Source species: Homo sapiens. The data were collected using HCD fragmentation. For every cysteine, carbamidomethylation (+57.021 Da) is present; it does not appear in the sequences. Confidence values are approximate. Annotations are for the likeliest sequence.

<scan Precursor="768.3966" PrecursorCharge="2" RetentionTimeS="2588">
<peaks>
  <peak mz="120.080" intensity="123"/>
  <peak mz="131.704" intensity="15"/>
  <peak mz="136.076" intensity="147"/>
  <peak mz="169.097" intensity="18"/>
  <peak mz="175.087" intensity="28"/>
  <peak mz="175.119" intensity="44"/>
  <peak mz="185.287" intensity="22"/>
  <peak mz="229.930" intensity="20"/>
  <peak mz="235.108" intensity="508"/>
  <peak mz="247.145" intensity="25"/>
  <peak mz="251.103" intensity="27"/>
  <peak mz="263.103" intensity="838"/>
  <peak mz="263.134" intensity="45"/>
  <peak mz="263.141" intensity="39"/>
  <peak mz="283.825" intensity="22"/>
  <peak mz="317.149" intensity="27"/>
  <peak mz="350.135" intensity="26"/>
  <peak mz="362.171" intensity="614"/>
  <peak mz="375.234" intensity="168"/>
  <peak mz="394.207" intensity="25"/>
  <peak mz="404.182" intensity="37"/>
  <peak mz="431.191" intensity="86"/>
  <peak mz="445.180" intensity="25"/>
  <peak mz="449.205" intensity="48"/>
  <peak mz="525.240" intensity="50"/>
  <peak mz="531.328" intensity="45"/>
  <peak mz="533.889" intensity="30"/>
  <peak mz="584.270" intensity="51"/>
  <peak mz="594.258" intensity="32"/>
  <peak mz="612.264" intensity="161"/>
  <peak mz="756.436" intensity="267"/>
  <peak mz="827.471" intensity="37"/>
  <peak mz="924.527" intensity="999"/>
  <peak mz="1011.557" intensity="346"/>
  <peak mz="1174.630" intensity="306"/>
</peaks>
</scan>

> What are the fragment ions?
{"y1": 175.119, "y3": 375.234, "y5": 531.328, "y7": 756.436, "y8": 827.471, "y9": 924.527, "y10": 1011.557, "y11": 1174.630, "b2": 263.103, "b3": 362.171, "b4": 525.240, "b5": 612.264, "b5-H2O": 594.258, "a2": 235.108, "a5": 584.270, "internal-PA": 169.097, "internal-FV": 247.145, "internal-YS": 251.103, "internal-VY": 263.141, "internal-PAPQ": 394.207, "imm(F)": 120.080, "imm(Y)": 136.076}

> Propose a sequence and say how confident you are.
DFVYSPAPQGVTVR
Assignment confidence: 0.99

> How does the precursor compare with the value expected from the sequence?
Error in ppm: +0.4 (calculated m/z 768.3963).